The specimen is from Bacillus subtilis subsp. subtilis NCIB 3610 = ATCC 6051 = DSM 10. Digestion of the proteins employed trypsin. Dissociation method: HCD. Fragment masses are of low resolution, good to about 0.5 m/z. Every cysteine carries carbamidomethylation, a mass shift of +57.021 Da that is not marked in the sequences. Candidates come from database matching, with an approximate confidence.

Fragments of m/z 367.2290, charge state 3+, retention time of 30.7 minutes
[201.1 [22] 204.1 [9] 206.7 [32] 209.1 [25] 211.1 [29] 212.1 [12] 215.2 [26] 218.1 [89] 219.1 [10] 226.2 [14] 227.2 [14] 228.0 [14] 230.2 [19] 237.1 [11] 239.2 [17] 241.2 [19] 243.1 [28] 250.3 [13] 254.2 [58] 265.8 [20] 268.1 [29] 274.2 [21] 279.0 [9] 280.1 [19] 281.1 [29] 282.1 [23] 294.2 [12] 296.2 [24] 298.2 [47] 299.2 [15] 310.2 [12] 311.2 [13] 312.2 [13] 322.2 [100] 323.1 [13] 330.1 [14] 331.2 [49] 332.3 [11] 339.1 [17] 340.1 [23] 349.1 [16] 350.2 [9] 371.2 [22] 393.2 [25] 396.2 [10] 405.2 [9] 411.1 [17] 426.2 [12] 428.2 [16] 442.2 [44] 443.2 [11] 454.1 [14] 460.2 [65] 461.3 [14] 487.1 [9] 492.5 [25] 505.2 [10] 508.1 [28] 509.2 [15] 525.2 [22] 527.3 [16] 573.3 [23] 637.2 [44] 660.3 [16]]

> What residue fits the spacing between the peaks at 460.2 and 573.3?
Gap: 113.1 | Match: leucine or isoleucine (L/I) | Residue mass: 113.1

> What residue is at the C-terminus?
K, that is, lysine.

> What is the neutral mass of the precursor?
1098.665 Da, found by subtracting 1.00728 from the m/z and multiplying the difference by 3.

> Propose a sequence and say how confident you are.
TKPISLEIAK
Est. probability: 99%

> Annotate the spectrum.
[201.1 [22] [?] 204.1 [9] [?] 206.7 [32] [?] 209.1 [25] [?] 211.1 [29] [?] 212.1 [12] [?] 215.2 [26] [?] 218.1 [89] [y2] 219.1 [10] [?] 226.2 [14] [?] 227.2 [14] [?] 228.0 [14] [?] 230.2 [19] [b2] 237.1 [11] [?] 239.2 [17] [?] 241.2 [19] [?] 243.1 [28] [?] 250.3 [13] [?] 254.2 [58] [?] 265.8 [20] [?] 268.1 [29] [?] 274.2 [21] [?] 279.0 [9] [?] 280.1 [19] [?] 281.1 [29] [?] 282.1 [23] [?] 294.2 [12] [?] 296.2 [24] [?] 298.2 [47] [?] 299.2 [15] [?] 310.2 [12] [?] 311.2 [13] [?] 312.2 [13] [?] 322.2 [100] [?] 323.1 [13] [?] 330.1 [14] [?] 331.2 [49] [y3] 332.3 [11] [?] 339.1 [17] [?] 340.1 [23] [?] 349.1 [16] [?] 350.2 [9] [?] 371.2 [22] [?] 393.2 [25] [?] 396.2 [10] [?] 405.2 [9] [?] 411.1 [17] [?] 426.2 [12] [?] 428.2 [16] [?] 442.2 [44] [b8++] 443.2 [11] [?] 454.1 [14] [?] 460.2 [65] [y4] 461.3 [14] [y4 iso1] 487.1 [9] [?] 492.5 [25] [?] 505.2 [10] [?] 508.1 [28] [?] 509.2 [15] [?] 525.2 [22] [?] 527.3 [16] [b5] 573.3 [23] [y5] 637.2 [44] [?] 660.3 [16] [y6]]

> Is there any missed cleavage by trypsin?
No.

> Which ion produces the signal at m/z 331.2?
Identity of m/z 331.2: y3 - the last 3 residues (IAK), charge 1+.

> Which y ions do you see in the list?
y2, y3, y4, y5 and y6.

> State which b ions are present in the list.
b2, b5 and b8.